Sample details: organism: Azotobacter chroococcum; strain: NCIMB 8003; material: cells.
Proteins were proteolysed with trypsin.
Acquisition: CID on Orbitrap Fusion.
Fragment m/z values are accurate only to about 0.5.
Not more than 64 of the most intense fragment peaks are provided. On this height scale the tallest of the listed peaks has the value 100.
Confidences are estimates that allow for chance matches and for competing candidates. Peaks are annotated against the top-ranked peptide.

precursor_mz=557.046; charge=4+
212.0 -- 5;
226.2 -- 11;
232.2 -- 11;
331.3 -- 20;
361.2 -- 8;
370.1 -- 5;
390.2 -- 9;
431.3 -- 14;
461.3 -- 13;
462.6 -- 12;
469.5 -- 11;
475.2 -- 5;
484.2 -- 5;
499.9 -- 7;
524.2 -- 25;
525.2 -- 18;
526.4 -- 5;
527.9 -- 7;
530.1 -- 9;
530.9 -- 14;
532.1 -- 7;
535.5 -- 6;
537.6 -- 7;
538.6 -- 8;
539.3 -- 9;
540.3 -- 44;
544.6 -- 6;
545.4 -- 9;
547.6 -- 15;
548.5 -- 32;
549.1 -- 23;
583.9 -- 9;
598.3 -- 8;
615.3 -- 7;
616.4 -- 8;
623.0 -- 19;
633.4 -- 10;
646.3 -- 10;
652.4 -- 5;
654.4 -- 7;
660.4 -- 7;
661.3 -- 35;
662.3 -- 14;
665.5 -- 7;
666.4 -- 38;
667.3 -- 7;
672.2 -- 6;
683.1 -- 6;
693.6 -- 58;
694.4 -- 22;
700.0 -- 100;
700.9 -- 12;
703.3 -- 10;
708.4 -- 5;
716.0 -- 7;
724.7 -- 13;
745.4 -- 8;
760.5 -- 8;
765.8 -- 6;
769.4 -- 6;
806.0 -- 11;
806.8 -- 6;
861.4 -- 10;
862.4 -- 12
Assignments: 212.0 -> b(2)-H2O; 232.2 -> y(2); 331.3 -> y(5)(2+) or a(3); 361.2 -> y(3); 431.3 -> y(7)(2+); 469.5 -> b(9)(2+); 524.2 -> y(4); 583.9 -> b(11)(2+); 615.3 -> b(6); 633.4 -> b(12)(2+); 661.3 -> y(5); 662.3 -> y(5) 13C; 666.4 -> y(18)(3+); 683.1 -> b(13)(2+); 693.6 -> y(12)(2+); 700.0 -> y(19)(3+); 760.5 -> y(6); 806.0 -> y(14)(2+); 861.4 -> y(7)
Peptide candidates: {"KTEGAQPKPNDVVTVHYEGR": 0.99}
Formula: C96H153N29O32
Calculated mass: 2224.1236 Da
Cleavages seen: 13 of 19
Order not fixed by the main ion series: E3-Q6, P7-K8, N10-D11, G19-R20